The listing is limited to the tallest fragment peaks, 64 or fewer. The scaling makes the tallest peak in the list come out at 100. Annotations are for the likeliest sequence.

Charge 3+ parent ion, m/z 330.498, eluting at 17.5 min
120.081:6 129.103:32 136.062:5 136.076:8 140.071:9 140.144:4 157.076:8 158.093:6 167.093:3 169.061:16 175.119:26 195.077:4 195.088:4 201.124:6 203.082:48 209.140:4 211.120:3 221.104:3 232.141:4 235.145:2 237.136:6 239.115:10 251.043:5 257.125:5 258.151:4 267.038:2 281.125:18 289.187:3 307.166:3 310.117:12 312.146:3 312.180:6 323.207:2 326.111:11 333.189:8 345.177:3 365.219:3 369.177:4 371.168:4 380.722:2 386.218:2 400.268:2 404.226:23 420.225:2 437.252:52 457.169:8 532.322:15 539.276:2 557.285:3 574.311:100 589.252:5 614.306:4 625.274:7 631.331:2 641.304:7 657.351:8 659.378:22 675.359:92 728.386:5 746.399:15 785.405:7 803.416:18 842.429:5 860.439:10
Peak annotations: 175.12 y1+, 437.25 y3+, 574.31 y4+, 675.36 y5+, 746.40 y6+, 803.42 y7+, 860.44 y8+, 158.09 y1-NH3+, 420.23 y3-NH3+, 557.29 y4-NH3+, 657.35 y5-H2O+, 728.39 y6-H2O+, 785.41 y7-H2O+, 842.43 y8-H2O+, 169.06 b2-H2O+, 209.14 int(HV-CO), 211.12 int(TH-CO), 221.10 int(TH-H2O), 237.14 int(HV), 239.12 int(TH), 136.08 Imm-Y
Best match: EGGATHVYR
P(correct): 99%
PTMs: none; Formula: C42H64N14O14; Monoisotopic mass: 988.4726 Da; Intensity explained: 54%; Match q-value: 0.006; Taxon: Homo sapiens; Measured neutral mass: 988.472 Da; Residues whose order the peaks leave open: V7-Y8

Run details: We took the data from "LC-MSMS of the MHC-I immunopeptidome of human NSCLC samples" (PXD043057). The sample material stems from Homo sapiens. Sample conditions: material: lung tumor tissue; clinical group: non-small cell lung carcinoma; extract: MHC class I immunoprecipitation (W6/32), eluted peptides. Was there a digestion step? No, the peptides were measured without protease treatment. Instrument: orbitrap.